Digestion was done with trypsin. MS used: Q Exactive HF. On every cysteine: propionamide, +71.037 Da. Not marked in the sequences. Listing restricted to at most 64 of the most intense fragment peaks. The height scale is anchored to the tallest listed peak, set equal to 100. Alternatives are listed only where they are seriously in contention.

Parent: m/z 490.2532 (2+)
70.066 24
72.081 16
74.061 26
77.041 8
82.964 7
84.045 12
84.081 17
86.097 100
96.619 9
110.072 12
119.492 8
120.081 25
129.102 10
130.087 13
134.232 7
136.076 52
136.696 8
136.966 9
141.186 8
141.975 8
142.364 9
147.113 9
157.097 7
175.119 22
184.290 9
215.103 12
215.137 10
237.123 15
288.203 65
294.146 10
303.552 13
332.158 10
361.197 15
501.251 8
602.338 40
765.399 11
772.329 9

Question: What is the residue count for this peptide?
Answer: A total of 7 residues.

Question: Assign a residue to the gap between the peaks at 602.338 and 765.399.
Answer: The interval measures 163.061 and matches tyrosine (Y), residue mass 163.063.

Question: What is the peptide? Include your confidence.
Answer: [+42.0106]-ATYLQWR
Conf.: very strong, 98%
Other contenders: none found

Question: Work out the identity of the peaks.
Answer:
74.06  Imm-T
84.05  Imm-Q-NH3
86.10  Imm-L/I
136.08  Imm-Y
175.12  y1
215.10  b2
361.20  y2
602.34  y4
765.40  y5

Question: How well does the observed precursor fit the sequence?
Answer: The theoretical value, m/z 490.2534, yields a relative error of -0.5 ppm.